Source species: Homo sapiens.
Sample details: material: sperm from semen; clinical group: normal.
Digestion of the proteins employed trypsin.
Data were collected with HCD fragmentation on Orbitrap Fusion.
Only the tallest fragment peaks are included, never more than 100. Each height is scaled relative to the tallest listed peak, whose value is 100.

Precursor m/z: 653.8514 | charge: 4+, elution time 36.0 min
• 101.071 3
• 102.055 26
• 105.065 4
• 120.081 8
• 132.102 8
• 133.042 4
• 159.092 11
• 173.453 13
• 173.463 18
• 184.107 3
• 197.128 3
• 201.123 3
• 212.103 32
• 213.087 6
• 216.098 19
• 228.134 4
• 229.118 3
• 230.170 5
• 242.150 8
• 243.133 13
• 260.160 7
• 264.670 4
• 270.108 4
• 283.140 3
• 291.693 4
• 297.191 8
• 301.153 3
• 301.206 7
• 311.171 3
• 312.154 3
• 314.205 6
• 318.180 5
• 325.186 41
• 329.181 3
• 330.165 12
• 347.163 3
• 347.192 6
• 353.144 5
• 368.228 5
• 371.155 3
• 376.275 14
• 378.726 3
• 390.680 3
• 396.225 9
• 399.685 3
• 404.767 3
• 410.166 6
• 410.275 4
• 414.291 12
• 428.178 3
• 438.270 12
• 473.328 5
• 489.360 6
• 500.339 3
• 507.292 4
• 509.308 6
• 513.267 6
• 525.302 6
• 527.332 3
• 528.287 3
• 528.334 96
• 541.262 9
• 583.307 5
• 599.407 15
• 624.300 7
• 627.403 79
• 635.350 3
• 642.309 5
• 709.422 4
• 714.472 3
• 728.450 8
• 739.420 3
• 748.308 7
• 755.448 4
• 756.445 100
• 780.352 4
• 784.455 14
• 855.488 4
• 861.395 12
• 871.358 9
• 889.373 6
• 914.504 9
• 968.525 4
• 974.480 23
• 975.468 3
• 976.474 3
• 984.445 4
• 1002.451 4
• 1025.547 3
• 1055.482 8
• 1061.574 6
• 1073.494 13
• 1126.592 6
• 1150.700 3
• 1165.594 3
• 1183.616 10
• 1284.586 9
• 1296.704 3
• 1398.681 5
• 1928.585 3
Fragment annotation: y1 (132.10); y2 (260.16); y3 (347.19); y7 (784.46); y8 (855.49); b1 (301.21); b2 (414.29); b3 (528.33); b4 (627.40); b5 (756.45); b7 (968.53); b8 (1025.55); b9 (1126.59); b10 (1183.62); b11 (1296.70); y2-18 (242.15); y2-17 (243.13); y3-18 (329.18); y3-17 (330.17); b5-17 (739.42); b10-18 (1165.59); a3 (500.34); a4 (599.41); a5 (728.45); internal-PN-28 (184.11); internal-SL (201.12); internal-PN (212.10); internal-PD (213.09); internal-SQ (216.10); internal-LN (228.13); internal-VE (229.12); internal-PDG (270.11); internal-APN (283.14); internal-IIS (314.21); internal-PNI (325.19); internal-PDGT (371.16); internal-LAPN (396.23); internal-PDGTG (428.18); internal-PNII (438.27); internal-PNIIS (525.30); internal-PDGTGL (541.26); immonium Q (101.07); immonium E (102.06); immonium C(cam) (133.04); cleaved tag (230.17)
Assignment: [TMT6plex]-ALNVEPDGTGLTC[Carbamidomethyl]SLAPNIISQL, 0.99
Mods: a TMT 6/10/11-plex tag on the N-terminus and carbamidomethylation on C13
Elemental formula: C110[13C]4H191N28[15N]O38S
Calculated monoisotopic mass: 2611.3730 Da
Share of listed intensity explained: 65%
Cleavages seen: 15 of 22
Taxon: Homo sapiens
Order not fixed by the main ion series: P6-D7, T12-L15, P17-I20